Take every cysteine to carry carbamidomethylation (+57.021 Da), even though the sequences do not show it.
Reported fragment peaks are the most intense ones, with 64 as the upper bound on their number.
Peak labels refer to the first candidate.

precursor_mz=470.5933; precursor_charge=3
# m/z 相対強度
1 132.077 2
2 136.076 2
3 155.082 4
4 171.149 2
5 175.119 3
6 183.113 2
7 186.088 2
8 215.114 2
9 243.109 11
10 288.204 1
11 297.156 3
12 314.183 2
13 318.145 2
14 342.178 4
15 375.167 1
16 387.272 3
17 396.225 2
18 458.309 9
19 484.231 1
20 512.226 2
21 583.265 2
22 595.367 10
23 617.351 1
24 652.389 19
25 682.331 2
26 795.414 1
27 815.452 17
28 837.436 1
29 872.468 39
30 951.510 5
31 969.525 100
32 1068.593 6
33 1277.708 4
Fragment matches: [(175.119, "y1 +R"), (288.204, "y2 +L"), (387.272, "y3 +V"), (458.309, "y4 +A"), (595.367, "y5 +H"), (652.389, "y6 +G"), (815.452, "y7 +Y"), (872.468, "y8 +G"), (969.525, "y9 +P"), (1068.593, "y10 +V"), (243.109, "b3 +GGQ"), (342.178, "b4 +V"), (215.114, "a3"), (314.183, "a4"), (155.082, "int(PG)"), (186.088, "int(GQ)"), (318.145, "int(PGY)"), (375.167, "int(PGYG)"), (512.226, "int(PGYGH)"), (583.265, "int(PGYGHA)"), (136.076, "Imm-Y")]
Peptide: GGQVVPGYGHAVLR, probability 99%
Matched intensity: 90%
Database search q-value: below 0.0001
Protein match: Citrate synthase (g.23397, A0A1B6FW63)
Residues: 340-353

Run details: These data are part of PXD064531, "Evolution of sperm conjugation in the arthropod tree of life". Conditions of this sample: organism: Cuerna striata; material: spermatostyles (pooled from several males); extract: SDS-PAGE gel slice, in-gel tryptic digest; fraction: gel slice 2. Proteins were subjected to digestion with trypsin. Instrument used: Orbitrap Fusion Lumos.